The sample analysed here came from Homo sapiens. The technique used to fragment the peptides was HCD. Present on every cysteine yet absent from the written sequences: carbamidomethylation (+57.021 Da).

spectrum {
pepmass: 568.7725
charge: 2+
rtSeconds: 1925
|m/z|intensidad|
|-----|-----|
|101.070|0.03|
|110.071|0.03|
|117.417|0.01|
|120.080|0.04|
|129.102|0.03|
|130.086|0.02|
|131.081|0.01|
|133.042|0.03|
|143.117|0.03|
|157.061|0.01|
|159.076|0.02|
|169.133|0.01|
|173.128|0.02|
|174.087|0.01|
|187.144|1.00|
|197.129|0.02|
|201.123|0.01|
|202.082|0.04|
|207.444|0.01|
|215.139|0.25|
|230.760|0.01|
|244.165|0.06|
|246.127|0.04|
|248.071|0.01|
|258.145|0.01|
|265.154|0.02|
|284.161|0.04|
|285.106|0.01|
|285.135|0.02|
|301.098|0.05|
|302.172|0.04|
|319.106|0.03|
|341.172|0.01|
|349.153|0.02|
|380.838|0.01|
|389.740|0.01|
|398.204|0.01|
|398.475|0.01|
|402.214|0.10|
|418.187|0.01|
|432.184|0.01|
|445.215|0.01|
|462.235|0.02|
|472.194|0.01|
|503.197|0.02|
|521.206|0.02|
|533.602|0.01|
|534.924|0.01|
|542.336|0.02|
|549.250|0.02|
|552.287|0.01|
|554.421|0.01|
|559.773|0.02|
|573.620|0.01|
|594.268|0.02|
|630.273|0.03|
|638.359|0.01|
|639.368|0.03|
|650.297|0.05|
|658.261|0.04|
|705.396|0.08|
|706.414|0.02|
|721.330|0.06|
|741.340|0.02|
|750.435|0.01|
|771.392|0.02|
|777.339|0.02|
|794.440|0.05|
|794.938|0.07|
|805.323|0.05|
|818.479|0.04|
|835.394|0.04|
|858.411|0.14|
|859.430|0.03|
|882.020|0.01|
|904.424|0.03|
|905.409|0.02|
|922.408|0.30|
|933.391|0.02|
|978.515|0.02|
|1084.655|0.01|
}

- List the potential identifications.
  TLSNATM[Oxidation]HFV
P(correct): 99%

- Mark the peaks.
  187.14 → a2+
922.41 → y8+
215.14 → b2+
858.41 → y8-CH4SO+
402.21 → y3+
721.33 → y6+
650.30 → y5+
302.17 → b3+
284.16 → b3-H2O+
120.08 → Imm-F
202.08 → int(SN)
110.07 → Imm-H
549.25 → y4+
559.77 → precursor-H2O++
197.13 → b2-H2O+
265.15 → y2+
173.13 → int(LS-CO)
285.14 → int(HF)
398.20 → b4-H2O+
174.09 → int(SN-CO)
201.12 → int(LS)

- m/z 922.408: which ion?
  m/z 922.408 is due to y8+, that is, the last 8 residues (SNATMHFV), charge 1+.